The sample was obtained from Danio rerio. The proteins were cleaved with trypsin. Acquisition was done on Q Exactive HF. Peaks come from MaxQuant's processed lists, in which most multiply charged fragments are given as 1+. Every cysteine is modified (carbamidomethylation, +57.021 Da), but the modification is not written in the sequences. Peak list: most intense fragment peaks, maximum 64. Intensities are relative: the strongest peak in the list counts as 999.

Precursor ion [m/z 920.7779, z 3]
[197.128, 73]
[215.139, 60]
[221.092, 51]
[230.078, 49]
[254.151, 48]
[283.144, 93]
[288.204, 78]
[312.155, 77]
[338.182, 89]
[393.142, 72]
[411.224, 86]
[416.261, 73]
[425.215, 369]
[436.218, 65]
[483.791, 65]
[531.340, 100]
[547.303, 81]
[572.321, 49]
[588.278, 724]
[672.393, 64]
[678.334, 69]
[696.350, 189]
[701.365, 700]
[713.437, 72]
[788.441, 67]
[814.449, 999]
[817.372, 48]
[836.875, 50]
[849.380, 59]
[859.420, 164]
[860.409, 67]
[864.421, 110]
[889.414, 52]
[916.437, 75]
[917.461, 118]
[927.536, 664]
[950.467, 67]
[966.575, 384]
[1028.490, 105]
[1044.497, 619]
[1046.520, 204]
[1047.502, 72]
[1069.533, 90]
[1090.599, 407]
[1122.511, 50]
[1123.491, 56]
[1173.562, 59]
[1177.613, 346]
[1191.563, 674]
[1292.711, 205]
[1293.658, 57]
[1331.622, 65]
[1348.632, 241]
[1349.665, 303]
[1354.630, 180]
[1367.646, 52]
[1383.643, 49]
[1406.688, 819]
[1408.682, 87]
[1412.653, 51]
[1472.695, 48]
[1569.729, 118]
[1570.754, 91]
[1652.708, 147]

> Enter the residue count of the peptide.
Number of residues: 24.

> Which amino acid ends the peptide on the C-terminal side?
Arginine, R.

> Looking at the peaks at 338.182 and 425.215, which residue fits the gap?
Taking the difference yields 87.033, in agreement with serine (S), residue mass 87.032.

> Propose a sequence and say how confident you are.
- VPVDPSTYGQFYGGDSYIILYSYR [0.99]

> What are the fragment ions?
y2 = 338.182, y3 = 425.215, y4 = 588.278, y5 = 701.365, y6 = 814.449, y7 = 927.536, y8 = 1090.599, y9 = 1177.613, y11 = 1349.665, y12 = 1406.688, y13 = 1569.729, b2 = 197.128, b4 = 411.224, b7 = 696.350, b8 = 859.420, b9 = 916.437, b10 = 1044.497, b11 = 1191.563, b12 = 1354.630, b7-H2O = 678.334, b11-H2O = 1173.562, b16-H2O = 1652.708, internal YG = 221.092, internal GGD = 230.078, internal PVD = 312.155, internal YGGD = 393.142

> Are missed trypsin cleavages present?
It has none.